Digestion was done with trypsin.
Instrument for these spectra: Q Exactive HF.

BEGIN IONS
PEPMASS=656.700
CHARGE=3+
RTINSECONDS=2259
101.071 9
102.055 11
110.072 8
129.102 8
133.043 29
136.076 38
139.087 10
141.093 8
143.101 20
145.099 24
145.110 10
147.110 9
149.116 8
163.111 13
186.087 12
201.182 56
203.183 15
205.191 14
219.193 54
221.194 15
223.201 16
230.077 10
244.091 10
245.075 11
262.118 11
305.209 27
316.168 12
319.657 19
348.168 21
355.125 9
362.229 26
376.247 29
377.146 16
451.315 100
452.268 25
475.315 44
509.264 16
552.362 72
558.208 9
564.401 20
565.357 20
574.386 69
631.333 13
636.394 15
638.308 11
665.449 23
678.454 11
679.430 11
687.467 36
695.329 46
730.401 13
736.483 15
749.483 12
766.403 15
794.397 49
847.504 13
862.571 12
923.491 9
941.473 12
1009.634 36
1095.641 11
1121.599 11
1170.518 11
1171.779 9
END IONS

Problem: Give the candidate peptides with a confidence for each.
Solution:
1. (+304.21)-AVVIC(+57.02)PTDEDLK(+304.21)	99%

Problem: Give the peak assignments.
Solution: 102.055 [imm(E)], 133.043 [imm(C(cam))], 376.247 [b1], 451.315 [y1], 475.315 [b2], 564.401 [y2], 574.386 [b3], 679.430 [y3], 687.467 [b4], 847.504 [b5], 923.491 [y5], 1121.599 [y7]
Apparently also in the isolation window: (+304.21)-GM(+15.99)EGVFNDYGQQDEALTK(+304.21), charge 4, m/z 657.33; its peaks: 509.264 [b2], 552.362 [y2], 638.308 [b3], 665.449 [y3], 695.329 [b4], 736.483 [y4], 794.397 [b5], 941.473 [b6]